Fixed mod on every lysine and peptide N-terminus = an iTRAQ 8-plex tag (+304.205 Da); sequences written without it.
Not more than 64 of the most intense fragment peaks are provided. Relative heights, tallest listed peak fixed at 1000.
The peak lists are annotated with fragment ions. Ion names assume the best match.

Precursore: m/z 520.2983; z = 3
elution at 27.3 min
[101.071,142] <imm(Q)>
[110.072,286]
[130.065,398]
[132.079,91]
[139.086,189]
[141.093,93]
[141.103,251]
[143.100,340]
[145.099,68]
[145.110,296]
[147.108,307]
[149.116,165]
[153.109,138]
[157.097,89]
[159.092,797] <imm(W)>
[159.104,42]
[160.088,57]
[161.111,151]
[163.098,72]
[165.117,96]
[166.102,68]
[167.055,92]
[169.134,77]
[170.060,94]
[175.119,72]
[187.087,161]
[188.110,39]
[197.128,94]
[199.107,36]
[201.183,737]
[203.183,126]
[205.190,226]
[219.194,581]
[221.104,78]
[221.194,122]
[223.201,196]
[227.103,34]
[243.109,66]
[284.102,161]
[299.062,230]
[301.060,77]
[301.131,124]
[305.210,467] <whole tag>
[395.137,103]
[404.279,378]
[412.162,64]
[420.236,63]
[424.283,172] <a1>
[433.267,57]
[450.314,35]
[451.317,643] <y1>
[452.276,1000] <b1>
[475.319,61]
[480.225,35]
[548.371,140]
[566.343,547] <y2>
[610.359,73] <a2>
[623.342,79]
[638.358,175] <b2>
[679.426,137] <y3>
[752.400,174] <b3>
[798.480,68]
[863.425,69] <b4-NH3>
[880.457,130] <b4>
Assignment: FWNQLDK
Posterior probability: 0.99
Close rivals: none
Chemical formula: C59[13C]14H111N17[15N]2O18
Mass error: -2.2 ppm
Backbone bonds with an ion: 6 of 6
Stretches of unproven order: none

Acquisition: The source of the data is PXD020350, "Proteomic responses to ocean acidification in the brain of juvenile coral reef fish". The sample is from Acanthochromis polyacanthus. Sample conditions: material: whole brain; time: juvenile, 5 weeks old; extract: protein, tryptic peptides, SCX fractionated; mixed channels: control and elevated CO2 (short-term, long-term, inter-generational) for sensitive and tolerant parental phenotypes. Cleaved with trypsin. The instrument in this experiment was Q Exactive HF.